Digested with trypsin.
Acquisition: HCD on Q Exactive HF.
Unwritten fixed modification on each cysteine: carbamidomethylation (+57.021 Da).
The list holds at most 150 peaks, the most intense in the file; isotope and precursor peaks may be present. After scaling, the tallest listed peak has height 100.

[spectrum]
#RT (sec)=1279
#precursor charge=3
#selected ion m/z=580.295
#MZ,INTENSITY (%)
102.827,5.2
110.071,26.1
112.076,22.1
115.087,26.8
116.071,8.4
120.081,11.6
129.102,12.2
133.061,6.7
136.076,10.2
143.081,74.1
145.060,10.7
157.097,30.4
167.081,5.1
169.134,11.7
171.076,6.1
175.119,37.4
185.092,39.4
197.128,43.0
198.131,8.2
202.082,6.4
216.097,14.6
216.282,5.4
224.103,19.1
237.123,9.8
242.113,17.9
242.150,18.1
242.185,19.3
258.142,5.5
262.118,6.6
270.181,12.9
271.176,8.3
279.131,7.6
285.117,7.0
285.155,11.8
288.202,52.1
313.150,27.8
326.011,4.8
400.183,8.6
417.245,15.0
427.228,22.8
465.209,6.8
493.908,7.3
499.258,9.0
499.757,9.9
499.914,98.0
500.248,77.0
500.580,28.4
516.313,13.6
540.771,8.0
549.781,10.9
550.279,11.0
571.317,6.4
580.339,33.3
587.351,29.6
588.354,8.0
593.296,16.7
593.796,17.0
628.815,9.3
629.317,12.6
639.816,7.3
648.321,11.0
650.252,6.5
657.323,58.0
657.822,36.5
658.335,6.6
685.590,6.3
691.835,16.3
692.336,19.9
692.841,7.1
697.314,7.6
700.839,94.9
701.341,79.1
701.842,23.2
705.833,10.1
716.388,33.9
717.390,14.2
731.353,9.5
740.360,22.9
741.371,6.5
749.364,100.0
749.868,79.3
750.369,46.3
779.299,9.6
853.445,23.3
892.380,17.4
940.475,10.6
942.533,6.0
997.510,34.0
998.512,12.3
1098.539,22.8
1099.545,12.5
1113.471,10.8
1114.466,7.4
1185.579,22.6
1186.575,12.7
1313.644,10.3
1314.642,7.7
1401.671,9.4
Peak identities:
y1 +R 175.119
y2 +L 288.202
y3 +E 417.245
y4 +V 516.313
y5 +A 587.351
y6 +E 716.388
y7 +H 853.445
y7(2+) 427.228
y8 +S 940.475
y9 +G 997.510
y9(2+) 499.258
y10 +T 1098.539
y10(2+) 549.781
y11 +S 1185.579
y11(2+) 593.296
y12(2+) +A 628.815
y13 +G 1313.644
y13(2+) 657.323
y14(2+) +S 700.839
y15(2+) +P 749.364
y15(3+) 499.914
b2 +AA 143.081
b3 +V 242.150
y2-17 271.176
y10-18(2+) 540.771
y13-18(2+) 648.321
y14-18(2+) 691.835
y14-17(2+) 692.336
y15-18(2+) 740.360
a2 115.087
internal SG 145.060
internal PS-28 157.097
internal PS-18 167.081
internal VP-28 169.134
internal PS 185.092
internal VP 197.128
internal SGA 216.097
internal PSG-18 224.103
internal PSG 242.113
internal PSGA 313.150
internal PSGAS 400.183
imm. H 110.071
internal VP isotope 198.131
y9(2+) isotope 499.757
y15(3+) isotope 500.248
y15(3+) 2nd isotope 500.580
y10(2+) isotope 550.279
y5 isotope 588.354
y11(2+) isotope 593.796
y12(2+) isotope 629.317
y13(2+) isotope 657.822
y14-17(2+) isotope 692.841
y14(2+) isotope 701.341
y14(2+) 2nd isotope 701.842
y6 isotope 717.390
y15(2+) isotope 749.868
y15(2+) 2nd isotope 750.369
y9 isotope 998.512
y10 isotope 1099.545
y11 isotope 1186.575
y13 isotope 1314.642
Top candidate: AAVPSGASTGSHEAVELR
How sure: 0.99
Mods: none | Calculated mass: 1737.8646 Da | Matched intensity: 83% | Backbone bonds with an ion: 16 of 17